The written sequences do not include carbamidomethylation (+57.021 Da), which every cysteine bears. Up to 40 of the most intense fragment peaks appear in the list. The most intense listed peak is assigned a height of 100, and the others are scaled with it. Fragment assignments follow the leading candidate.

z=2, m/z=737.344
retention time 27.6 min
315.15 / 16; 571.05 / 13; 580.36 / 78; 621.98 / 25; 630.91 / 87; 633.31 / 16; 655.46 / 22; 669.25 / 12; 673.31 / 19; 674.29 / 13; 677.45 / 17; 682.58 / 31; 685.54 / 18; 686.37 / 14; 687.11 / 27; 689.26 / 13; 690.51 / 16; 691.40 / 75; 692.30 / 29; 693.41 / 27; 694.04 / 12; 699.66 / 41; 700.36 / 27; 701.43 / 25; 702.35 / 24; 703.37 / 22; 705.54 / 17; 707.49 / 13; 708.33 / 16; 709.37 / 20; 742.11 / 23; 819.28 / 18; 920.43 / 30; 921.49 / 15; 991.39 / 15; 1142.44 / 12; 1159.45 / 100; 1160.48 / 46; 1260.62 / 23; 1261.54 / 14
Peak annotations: 315.15: b3, 580.36: y12(2+), 621.98: y13-H2O(2+), 630.91: y13(2+), 633.31: y6, 655.46: b7, 708.33: b8-H2O, 709.37: b8-NH3, 819.28: y8, 920.43: y9, 921.49: y9+i, 991.39: y10, 1142.44: y12-NH3, 1159.45: y12, 1160.48: y12+i, 1260.62: y13, 1261.54: y13+i
Candidate peptides:
- NVTPAATADEKDNAG 99%
Mods: none; Molecular formula: C59H96N18O26; Explained intensity: 51%; Cleavages seen: 6 of 14; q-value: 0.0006; Residues whose order the peaks leave open: N1-V2, P4-A5, A8-D9, E10-G15

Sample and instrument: The sample analysed here came from Trypanosoma cruzi Dm28c. Experimental condition: strain: Dm28c; treatment: pull-down bait TcSub2. The proteins had been digested by trypsin. The instrument in this experiment was LTQ Orbitrap XL ETD. Low-resolution MS/MS; allow 0.5 m/z on fragment masses.